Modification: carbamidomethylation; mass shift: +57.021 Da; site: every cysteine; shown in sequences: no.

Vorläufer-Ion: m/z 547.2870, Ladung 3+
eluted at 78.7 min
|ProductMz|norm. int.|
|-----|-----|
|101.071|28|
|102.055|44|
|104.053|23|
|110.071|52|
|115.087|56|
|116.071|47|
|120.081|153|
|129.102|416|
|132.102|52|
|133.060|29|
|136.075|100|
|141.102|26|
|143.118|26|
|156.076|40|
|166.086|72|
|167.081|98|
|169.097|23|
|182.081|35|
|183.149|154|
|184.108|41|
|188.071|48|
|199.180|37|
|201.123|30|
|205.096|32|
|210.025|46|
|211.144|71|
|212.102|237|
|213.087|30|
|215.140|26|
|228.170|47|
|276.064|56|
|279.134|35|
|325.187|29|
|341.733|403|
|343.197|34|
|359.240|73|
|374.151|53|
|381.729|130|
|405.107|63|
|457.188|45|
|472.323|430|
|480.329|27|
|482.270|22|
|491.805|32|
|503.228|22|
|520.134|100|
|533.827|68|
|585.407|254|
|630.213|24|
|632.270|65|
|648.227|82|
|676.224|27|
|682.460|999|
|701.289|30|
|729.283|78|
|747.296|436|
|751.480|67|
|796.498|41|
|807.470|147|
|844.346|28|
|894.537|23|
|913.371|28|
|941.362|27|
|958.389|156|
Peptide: VKDCEDPNPLIRAL [0.98]
Chemical formula: C70H118N20O23S | Precursor neutral mass: 1638.839 Da | Residues the ladder does not order: V1-K2, R12-A13
Assignments:
immonium E 102.055
y(1) 132.102
int. PN-CO 184.108
b(2)-NH3 211.144
int. PN 212.102
int. DP 213.087
b(2) 228.170
int. DC 276.064
b(3)-H2O 325.187
y(6)^2+ 341.733
b(3) 343.197
y(3) 359.240
b(6)^2+ 374.151
int. DCE 405.107
y(4) 472.323
int. PLIR 480.329
b(4) 503.228
int. DCED 520.134
y(5) 585.407
b(5) 632.270
y(6) 682.460
b(6)-H2O 729.283
b(6) 747.296
y(7) 796.498
b(7) 844.346
b(8)-NH3 941.362
b(8) 958.389

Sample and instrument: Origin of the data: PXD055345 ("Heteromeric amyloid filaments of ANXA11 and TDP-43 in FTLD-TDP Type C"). Taxonomy: Homo sapiens. Protein digestion was performed with chymotrypsin. Mass spectrometer Q Exactive Plus, fragmentation HCD.